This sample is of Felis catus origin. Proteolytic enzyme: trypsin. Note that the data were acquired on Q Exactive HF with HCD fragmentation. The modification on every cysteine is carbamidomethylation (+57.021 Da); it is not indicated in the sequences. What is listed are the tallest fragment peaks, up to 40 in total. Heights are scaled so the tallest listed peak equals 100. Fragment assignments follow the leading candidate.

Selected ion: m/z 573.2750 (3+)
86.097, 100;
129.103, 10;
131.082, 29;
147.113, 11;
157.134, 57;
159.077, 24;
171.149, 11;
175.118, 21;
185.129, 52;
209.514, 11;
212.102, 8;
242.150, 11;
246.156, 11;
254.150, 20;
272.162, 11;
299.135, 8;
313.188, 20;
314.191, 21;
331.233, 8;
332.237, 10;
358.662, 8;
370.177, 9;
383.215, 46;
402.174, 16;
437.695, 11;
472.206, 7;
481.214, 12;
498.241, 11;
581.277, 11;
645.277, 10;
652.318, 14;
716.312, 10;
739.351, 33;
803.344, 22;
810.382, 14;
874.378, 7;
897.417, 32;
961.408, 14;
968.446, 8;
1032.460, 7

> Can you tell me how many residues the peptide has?
Number of residues: 16.

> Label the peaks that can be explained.
86.097 immonium L/I, 131.082 AS-CO internal, 157.134 LA-CO internal, 159.077 AS internal, 175.118 y1, 185.129 LA internal, 246.156 y2, 254.150 LAS-H2O internal, 272.162 LAS internal, 358.662 y6++, 370.177 y7-CH4SO++, 383.215 y3, 402.174 y7++, 437.695 y8++, 472.206 y9-H2O++, 481.214 y9++, 498.241 y4, 581.277 y5-CH4SO, 645.277 y5, 652.318 y6-CH4SO, 716.312 y6, 739.351 y7-CH4SO, 803.344 y7, 810.382 y8-CH4SO, 874.378 y8, 897.417 y9-CH4SO, 961.408 y9, 1032.460 y10

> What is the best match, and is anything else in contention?
  HGSKYLASASAM[Oxidation]DHAR | 0.99

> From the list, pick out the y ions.
y1, y2, y3, y4, y5, y6, y7, y8, y9 and y10.

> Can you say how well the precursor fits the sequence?
We calculate m/z 573.2740, so the error is +1.7 ppm.

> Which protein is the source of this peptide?
Myelin basic protein (MBP, A0ABI7VTS4), residues 305 to 320.

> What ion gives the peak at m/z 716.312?
The peak at m/z 716.312 comes from y6, that is, the last 6 residues (AMDHAR), charge 1+.